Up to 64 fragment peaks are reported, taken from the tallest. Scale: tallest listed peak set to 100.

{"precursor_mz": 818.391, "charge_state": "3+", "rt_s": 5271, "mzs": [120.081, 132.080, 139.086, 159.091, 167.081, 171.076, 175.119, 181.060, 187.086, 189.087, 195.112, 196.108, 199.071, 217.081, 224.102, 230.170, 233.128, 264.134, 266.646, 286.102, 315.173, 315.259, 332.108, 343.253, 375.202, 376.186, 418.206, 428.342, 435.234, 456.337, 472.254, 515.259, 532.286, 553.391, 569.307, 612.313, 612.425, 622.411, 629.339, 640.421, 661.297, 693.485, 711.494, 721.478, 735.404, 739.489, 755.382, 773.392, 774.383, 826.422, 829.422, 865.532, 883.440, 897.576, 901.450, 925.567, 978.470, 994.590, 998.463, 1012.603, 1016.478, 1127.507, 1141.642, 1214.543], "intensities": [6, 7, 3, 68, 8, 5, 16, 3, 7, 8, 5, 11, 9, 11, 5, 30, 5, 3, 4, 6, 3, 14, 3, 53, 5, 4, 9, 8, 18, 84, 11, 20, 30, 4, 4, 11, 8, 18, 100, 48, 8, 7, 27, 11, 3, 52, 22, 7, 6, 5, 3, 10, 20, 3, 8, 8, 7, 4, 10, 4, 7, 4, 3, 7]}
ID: (tmt)-LLPSVWSESEDGAGS(ph)PPPYR
P(correct): 0.70
Could also be: (tmt)-LLPSVWSES(ph)EDGAGSPPPYR (prob. 0.25)
Protein: Methyl-CpG-binding domain protein 1 (MBD1, Q9UIS9)
Position in protein: 385-404
Peak identities for the leading candidate:
175.119  y1
435.234  y3
532.286  y4
266.646  y4^2
629.339  y5
315.173  y5^2
343.253  b1
456.337  b2
553.391  b3
640.421  b4
739.489  b5
925.567  b6
1012.603  b7
1141.642  b8
418.206  y3-NH3
515.259  y4-NH3
612.313  y5-NH3
755.382  y7-H3PO4
826.422  y8-H3PO4
883.440  y9-H3PO4
998.463  y10-H3PO4
1127.507  y11-H3PO4
1214.543  y12-H3PO4
622.411  b4-H2O
721.478  b5-H2O
994.590  b7-H2O
315.259  a1
428.342  a2
612.425  a4
711.494  a5
897.576  a6
189.087  int SE-CO
195.112  int PP
199.071  int SE-H2O
217.081  int SE
332.108  int SED
159.091  Imm-W
230.170  whole tag

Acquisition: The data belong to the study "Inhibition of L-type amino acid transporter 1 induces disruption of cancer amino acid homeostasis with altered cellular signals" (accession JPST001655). Biological source: Homo sapiens. Tryptic phosphopeptides enriched by Fe(III)-IMAC, TMT 10-plex labeled, mixed, high pH C18 fractionated; nano LC-MS/MS on Q Exactive, MS2-based TMT quantitation. Experimental condition: material: biliary tract cancer cells; strain: KKU-213; time: 30 min; extract: Fe(III)-IMAC phosphopeptide enrichment. The digesting enzyme was trypsin. Measured on Q Exactive.